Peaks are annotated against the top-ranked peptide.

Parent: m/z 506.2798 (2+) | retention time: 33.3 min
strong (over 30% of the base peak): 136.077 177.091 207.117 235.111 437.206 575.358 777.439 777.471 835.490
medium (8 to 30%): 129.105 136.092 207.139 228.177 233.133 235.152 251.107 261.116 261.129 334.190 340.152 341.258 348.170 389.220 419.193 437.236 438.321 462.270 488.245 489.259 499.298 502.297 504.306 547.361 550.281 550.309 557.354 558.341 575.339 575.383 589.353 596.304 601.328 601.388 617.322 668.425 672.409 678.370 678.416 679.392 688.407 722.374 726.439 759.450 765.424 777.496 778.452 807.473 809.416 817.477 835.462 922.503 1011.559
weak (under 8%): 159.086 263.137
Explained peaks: 177.09 y2+, 340.15 y3+, 437.21 y4+, 550.28 y5+, 678.37 y6+, 777.44 y7+, 389.22 y7++, 235.11 b2+, 462.27 b4+, 575.36 b5+, 672.41 b6+, 835.46 b7+, 922.50 b8+, 419.19 y4-H2O+, 759.45 y7-H2O+, 557.35 b5-H2O+, 558.34 b5-NH3+, 817.48 b7-H2O+, 207.12 a2+, 547.36 a5+, 807.47 a7+, 1011.56 precursor+, 251.11 YS internal, 263.14 YV internal, 341.26 VKI internal, 502.30 KIPY internal, 136.08 immonium Y, 778.45 y7+ isotope
Peptide: AYVKIPYSA
Conf.: 99%
Chemical formula: C49H74N10O13 | Calculated mass: 1010.5437 Da | Intensity explained: 57%

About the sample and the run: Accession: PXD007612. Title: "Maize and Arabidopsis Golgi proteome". The study's record names Arabidopsis thaliana and Zea mays. Peptides were generated by digestion with trypsin. Note that the instrument was TripleTOF 5600.